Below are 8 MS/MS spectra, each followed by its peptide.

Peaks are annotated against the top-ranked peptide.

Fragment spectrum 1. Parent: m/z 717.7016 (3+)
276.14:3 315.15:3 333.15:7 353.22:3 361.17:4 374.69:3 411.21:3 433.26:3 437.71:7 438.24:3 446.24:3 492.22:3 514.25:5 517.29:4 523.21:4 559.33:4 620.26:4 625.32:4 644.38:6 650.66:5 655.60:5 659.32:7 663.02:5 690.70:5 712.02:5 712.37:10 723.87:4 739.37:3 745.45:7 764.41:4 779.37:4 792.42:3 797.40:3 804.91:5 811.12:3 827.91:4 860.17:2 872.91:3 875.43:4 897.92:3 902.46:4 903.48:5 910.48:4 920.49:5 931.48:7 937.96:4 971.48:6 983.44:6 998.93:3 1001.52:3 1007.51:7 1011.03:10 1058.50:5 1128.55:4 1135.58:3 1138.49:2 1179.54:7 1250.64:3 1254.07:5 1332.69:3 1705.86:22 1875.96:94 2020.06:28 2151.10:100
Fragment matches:
- precursor, 2151.10
- y16, 1875.96
- y14, 1705.86
- y6, 745.45
- y8, 1007.51
- y5, 644.38
- precursor-NH3³⁺, 712.02
- y10²⁺, 625.32
- b5, 559.33
- b8, 902.46
- y12²⁺, 739.37
- b4, 446.24
- b2, 276.14
- y7-NH3²⁺, 438.24
- b3-H2O, 315.15
- y9, 1135.58
Likeliest peptide: M(ox)KGLIDEVNQDFTNRINK
Confidence: confident, 99%
Protein's organism: Homo sapiens | Precursor neutral mass: 2150.083 Da | Stretches of unproven order: M1-K2, G3-L4, E7-V8, D11-F12, N14-K18

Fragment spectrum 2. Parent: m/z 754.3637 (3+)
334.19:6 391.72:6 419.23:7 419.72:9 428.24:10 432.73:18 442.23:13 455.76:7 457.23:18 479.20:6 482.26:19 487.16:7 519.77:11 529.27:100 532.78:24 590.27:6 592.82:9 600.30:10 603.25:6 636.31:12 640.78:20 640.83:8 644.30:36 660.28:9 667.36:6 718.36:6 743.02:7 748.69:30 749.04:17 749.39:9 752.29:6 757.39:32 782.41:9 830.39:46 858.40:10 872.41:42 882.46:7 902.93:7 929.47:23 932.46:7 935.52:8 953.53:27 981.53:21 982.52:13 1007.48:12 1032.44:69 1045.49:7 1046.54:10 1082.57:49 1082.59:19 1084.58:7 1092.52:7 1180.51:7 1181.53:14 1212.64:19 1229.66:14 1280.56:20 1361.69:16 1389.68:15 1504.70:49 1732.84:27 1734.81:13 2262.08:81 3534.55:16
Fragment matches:
- y4, 529.27
- y8, 1032.44
- b12, 1504.70
- b9, 1082.57
- y7, 872.41
- y5, 644.30
- y6, 757.39
- precursor-NH3³⁺, 748.69
- b14, 1732.84
- a8, 953.53
- b9-H2O²⁺, 532.78
- b8, 981.53
- y10²⁺, 640.78
- y10, 1280.56
- b10-NH3, 1212.64
- b8-H2O²⁺, 482.26
- b7-H2O²⁺, 432.73
- b3, 457.23
- a11, 1361.69
- b11, 1389.68
- b10, 1229.66
- b14-NH3²⁺, 858.40
- b7, 882.46
- y15²⁺, 902.93
- b5, 667.36
- y9²⁺, 590.27
- b5²⁺, 334.19
Likeliest peptide: RHYPLNTVTFC(cam)DLDPQER
Confidence: confident, 99%
Protein's organism: Homo sapiens | Precursor neutral mass: 2260.069 Da | Stretches of unproven order: R1-Y3, P4-L5, N6-T7, P15-R18

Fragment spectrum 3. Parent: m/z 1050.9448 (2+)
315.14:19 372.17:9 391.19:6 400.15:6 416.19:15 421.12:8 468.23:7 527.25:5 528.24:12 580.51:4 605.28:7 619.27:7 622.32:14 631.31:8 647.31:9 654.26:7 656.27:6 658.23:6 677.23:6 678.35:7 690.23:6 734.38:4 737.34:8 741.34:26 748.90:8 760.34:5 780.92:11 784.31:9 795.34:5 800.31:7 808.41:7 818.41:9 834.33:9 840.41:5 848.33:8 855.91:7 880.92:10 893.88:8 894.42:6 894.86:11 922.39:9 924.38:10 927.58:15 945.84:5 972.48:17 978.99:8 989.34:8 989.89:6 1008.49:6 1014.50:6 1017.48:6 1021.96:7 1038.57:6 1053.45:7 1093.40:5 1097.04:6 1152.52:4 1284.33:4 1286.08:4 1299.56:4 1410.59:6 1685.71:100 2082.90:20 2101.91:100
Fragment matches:
- y14, 1685.71
- y6, 741.34
- b3, 315.14
- b4, 416.19
- y16²⁺, 922.39
- y14-H2O²⁺, 834.33
- b7-H2O, 784.31
- internal C(cam)EM, 421.12
- y15²⁺, 893.88
- y12-H2O, 1410.59
- y8-NH3, 894.42
- y9, 1008.49
- y7, 840.41
- b9, 1093.40
- y11, 1299.56
Likeliest peptide: AWGTPC(cam)EMC(cam)PAVNTSEYK
Confidence: probable, 90%
Protein's organism: Homo sapiens | Precursor neutral mass: 2099.875 Da | Stretches of unproven order: A1-W2, P5-E7, M8-C9, P10-A11, N13-K18

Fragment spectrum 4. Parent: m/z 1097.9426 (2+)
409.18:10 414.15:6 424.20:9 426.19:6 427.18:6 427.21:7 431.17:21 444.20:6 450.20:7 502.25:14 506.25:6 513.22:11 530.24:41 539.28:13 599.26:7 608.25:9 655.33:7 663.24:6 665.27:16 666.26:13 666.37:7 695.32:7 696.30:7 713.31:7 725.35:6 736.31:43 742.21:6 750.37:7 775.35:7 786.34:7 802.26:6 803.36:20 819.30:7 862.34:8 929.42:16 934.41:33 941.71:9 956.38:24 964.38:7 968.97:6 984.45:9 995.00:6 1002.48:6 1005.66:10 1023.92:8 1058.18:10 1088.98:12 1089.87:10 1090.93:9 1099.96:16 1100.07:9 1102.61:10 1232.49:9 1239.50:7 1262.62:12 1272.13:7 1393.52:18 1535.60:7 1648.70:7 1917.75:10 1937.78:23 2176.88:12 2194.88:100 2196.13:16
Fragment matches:
- precursor, 2194.88
- y7, 736.31
- b5, 530.24
- y9, 956.38
- b4, 431.17
- b7, 803.36
- y6, 665.27
- b5-NH3, 513.22
- y17-H2O, 1917.75
- y11, 1232.49
- y5, 608.25
- b7-NH3, 786.34
- b10, 1239.50
- b4-NH3, 414.15
Likeliest peptide: C(cam)VNGVC(cam)IC(cam)FEGYAGADC(cam)SR
Confidence: probable, 90%
Protein's organism: Homo sapiens | Precursor neutral mass: 2193.871 Da | Stretches of unproven order: C1-G4, C6-I7, F9-E10, G11-Y12, A15-R19

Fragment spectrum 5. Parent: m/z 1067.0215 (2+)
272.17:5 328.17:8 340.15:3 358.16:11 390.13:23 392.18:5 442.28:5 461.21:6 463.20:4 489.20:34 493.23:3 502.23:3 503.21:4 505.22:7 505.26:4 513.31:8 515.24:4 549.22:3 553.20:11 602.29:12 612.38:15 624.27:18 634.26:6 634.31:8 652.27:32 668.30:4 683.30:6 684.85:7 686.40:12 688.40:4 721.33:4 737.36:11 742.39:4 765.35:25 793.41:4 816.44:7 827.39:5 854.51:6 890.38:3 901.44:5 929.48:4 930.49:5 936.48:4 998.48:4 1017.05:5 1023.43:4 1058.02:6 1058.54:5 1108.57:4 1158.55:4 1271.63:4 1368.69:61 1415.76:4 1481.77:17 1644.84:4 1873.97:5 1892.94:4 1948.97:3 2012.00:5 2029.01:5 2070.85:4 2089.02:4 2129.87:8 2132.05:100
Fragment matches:
- y12, 1368.69
- b4, 489.20
- b5, 652.27
- b6, 765.35
- b3, 390.13
- a5, 624.27
- y13, 1481.77
- y6, 686.40
- a6, 737.36
- internal EEV, 358.16
- y12²⁺, 684.85
- precursor-H2O²⁺, 1058.02
- internal PDNINE, 683.30
- a4, 461.21
- b5-H2O, 634.26
- internal EVY, 392.18
- y8, 929.48
- y14, 1644.84
- y11, 1271.63
- internal EEV-H2O, 340.15
Likeliest peptide: MEEVYLPDNINEGQVQVR
Confidence: probable, 90%
Protein's organism: Homo sapiens | Precursor neutral mass: 2132.028 Da | Stretches of unproven order: M1-E3, D8-I10, N11-E12, G13-R18

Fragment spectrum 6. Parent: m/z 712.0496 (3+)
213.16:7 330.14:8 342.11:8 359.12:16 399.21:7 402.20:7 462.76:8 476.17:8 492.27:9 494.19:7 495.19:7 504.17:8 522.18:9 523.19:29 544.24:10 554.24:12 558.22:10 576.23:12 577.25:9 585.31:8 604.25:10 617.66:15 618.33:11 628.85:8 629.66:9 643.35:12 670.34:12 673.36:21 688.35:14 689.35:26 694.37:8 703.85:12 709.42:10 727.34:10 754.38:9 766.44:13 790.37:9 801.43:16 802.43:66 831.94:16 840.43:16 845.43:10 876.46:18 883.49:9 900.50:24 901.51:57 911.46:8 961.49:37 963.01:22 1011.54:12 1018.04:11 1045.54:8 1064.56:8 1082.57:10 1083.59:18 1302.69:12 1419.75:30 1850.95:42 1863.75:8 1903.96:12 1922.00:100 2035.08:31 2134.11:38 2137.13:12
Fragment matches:
- y20, 1922.00
- y19, 1850.95
- y20²⁺, 961.49
- y21, 2035.08
- y14, 1419.75
- y17²⁺, 831.94
- y19³⁺, 617.66
- y7, 766.44
- y10, 1011.54
- y20-H2O, 1903.96
- y21²⁺, 1018.04
- y11, 1082.57
- y6, 709.42
- y9²⁺, 462.76
- y11-H2O, 1064.56
Likeliest peptide: VLATSSGVHSLASGTGHVQVAR
Confidence: probable, 90%
Protein's organism: Homo sapiens | Precursor neutral mass: 2133.127 Da | Stretches of unproven order: T4-S5, S6-V8, H9-L11, G14-T15, H17-R22

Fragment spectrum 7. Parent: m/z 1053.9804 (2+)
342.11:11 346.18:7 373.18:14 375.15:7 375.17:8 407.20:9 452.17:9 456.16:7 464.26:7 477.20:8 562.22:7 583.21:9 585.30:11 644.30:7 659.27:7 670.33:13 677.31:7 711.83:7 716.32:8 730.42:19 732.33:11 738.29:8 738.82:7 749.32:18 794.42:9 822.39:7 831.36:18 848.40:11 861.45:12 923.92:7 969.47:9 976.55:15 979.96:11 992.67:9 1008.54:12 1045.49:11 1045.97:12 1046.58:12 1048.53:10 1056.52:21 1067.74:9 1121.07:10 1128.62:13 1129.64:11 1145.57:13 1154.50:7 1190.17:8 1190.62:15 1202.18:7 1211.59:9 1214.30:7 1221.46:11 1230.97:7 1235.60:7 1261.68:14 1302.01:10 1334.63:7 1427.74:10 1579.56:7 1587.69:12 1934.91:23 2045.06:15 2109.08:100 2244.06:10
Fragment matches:
- y16, 1934.91
- y6, 730.42
- y9, 1145.57
- y8, 1008.54
- b14, 1587.69
- y7, 861.45
- precursor-NH3²⁺, 1045.49
- y3, 407.20
Likeliest peptide: GDVDMSEVEHFMPILMEK
Confidence: probable, 90%
Protein's organism: Homo sapiens | Precursor neutral mass: 2105.946 Da | Stretches of unproven order: G1-D2, V3-E9, P13-I14, M16-K18

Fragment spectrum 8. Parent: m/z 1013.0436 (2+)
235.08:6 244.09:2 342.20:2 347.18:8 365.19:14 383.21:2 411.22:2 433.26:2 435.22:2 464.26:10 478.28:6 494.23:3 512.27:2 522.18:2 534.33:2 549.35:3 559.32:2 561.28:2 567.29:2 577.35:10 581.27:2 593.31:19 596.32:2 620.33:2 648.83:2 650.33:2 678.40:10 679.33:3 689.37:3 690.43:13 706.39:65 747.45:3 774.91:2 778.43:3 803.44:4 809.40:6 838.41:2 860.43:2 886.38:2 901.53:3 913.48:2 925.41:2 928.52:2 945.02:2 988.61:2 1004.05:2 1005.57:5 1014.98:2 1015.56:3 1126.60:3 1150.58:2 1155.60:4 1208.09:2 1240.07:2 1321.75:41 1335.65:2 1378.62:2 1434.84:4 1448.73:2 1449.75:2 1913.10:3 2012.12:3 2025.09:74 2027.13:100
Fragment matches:
- precursor, 2025.09
- b3, 365.19
- b6, 690.43
- b5, 577.35
- b3-H2O, 347.18
- b4, 478.28
- a5, 549.35
- b7, 747.45
- b5-H2O, 559.32
- b9, 988.61
- y9, 1150.58
- precursor-H2O²⁺, 1004.05
- y12, 1448.73
- y11, 1335.65
Likeliest peptide: HVQLVLGQLIDENYLDR
Confidence: probable, 90%
Protein's organism: Homo sapiens | Precursor neutral mass: 2024.073 Da | Stretches of unproven order: H1-Q3, I10-R17

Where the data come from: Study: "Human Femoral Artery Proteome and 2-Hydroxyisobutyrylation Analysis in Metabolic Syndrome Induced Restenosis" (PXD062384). The analysed material came from Homo sapiens. The study examines how metabolic syndrome relates to restenosis after stenting in peripheral arterial disease, profiling the proteome and lysine 2-hydroxyisobutyrylation (Khib) in human femoral artery tissue. Whole-proteome and Khib-modified peptide analyses were performed on restenotic vessels from patients with and without metabolic syndrome. Digestion was done with trypsin. Spectra from timsTOF Pro. Multiply charged fragments may be listed at their singly charged m/z, since the data were charge-deconvoluted.